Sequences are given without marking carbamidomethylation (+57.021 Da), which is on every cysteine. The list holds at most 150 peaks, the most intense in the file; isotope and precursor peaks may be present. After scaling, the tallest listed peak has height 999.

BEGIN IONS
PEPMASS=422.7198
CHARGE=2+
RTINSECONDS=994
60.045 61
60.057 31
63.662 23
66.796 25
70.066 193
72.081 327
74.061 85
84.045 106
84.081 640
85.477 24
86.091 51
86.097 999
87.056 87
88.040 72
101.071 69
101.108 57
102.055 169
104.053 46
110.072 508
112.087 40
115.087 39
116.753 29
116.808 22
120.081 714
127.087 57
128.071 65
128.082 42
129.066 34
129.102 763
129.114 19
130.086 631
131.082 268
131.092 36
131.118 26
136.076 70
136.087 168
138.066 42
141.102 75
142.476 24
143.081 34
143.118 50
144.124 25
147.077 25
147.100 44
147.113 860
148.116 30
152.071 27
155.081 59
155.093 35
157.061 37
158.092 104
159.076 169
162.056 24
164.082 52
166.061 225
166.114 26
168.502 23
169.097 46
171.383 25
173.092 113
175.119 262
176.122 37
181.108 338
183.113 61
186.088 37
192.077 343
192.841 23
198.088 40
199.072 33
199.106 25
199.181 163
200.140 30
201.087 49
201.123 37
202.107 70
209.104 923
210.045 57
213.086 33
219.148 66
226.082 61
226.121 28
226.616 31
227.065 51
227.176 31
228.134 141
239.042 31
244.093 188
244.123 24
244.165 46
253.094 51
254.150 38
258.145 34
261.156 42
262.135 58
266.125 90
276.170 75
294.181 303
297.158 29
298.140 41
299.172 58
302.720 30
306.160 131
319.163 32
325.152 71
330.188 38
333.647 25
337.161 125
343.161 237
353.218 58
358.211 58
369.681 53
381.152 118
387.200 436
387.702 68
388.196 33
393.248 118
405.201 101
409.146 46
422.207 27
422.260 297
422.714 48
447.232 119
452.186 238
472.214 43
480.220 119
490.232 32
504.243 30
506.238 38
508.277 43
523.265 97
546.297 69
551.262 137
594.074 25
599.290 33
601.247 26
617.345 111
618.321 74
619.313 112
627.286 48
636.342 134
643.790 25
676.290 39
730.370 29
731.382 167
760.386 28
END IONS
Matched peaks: 147.113 (y1+); 294.181 (y2+); 393.248 (y3+); 508.277 (y4+); 636.342 (y5+); 387.200 (y6++); 209.104 (b2+); 337.161 (b3+); 452.186 (b4+); 551.262 (b5+); 129.102 (y1-H2O+); 130.086 (y1-NH3+); 276.170 (y2-H2O+); 618.321 (y5-H2O+); 619.313 (y5-NH3+); 181.108 (a2+); 523.265 (a5+); 343.161 (internal QDV); 381.152 (internal HQD); 480.220 (internal HQDV); 490.232 (internal QDVF); 72.081 (Imm-V); 84.045 (Imm-Q-NH3); 84.081 (Imm-K-NH3); 88.040 (Imm-D); 101.071 (Imm-Q); 101.108 (Imm-K); 110.072 (Imm-H); 120.081 (Imm-F); 148.116 (y1+ isotope); 387.702 (y6++ isotope)
Peptide matches:
* AHQDVFK: very strong, 99%
Mods: none | Molecular formula: C38H57N11O11 | Error: +1.4 ppm | Protein's organism: Caenorhabditis elegans | Measured neutral mass: 843.425 Da | Order not fixed by the main ion series: none

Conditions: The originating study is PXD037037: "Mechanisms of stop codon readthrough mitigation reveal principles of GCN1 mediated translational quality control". Species in the dataset: Caenorhabditis elegans and Homo sapiens. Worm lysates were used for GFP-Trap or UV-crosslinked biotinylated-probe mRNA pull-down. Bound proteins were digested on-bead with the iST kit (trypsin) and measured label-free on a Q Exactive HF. Enzyme: trypsin. Acquisition details: instrument Q Exactive HF, fragmentation HCD.